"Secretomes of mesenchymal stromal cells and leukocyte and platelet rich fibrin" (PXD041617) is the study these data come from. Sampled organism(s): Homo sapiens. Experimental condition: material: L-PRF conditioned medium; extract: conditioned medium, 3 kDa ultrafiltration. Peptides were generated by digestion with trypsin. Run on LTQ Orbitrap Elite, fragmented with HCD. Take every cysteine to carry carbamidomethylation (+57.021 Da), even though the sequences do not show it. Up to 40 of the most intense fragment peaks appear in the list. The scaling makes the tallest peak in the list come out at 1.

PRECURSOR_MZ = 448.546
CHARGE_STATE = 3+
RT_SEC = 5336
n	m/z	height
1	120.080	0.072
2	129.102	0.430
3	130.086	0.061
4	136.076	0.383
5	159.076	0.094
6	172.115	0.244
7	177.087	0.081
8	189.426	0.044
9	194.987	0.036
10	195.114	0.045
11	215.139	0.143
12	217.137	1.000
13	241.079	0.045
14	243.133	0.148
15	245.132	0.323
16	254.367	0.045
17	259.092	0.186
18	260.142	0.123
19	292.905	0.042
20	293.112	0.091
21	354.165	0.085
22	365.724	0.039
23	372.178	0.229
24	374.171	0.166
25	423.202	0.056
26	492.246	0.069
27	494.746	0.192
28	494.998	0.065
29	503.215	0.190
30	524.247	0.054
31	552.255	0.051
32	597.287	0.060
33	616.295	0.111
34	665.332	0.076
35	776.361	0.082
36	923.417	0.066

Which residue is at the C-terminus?
S, that is, serine.

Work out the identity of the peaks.
177.087 y2+; 597.287 y5+; 245.132 b2+; 374.171 b3+; 503.215 b4+; 616.295 b5+; 159.076 y2-H2O+; 217.137 a2+; 215.139 int LE-CO; 241.079 int EE-H2O; 243.133 int LE; 259.092 int EE; 260.142 int MK; 293.112 int YE; 354.165 int LEE-H2O; 372.178 int LEE; 423.202 int MKY; 492.246 int KYEA; 136.076 imm Y

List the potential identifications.
MLEEIMKYEAS
Estimated probability: 99%
Runners-up: none close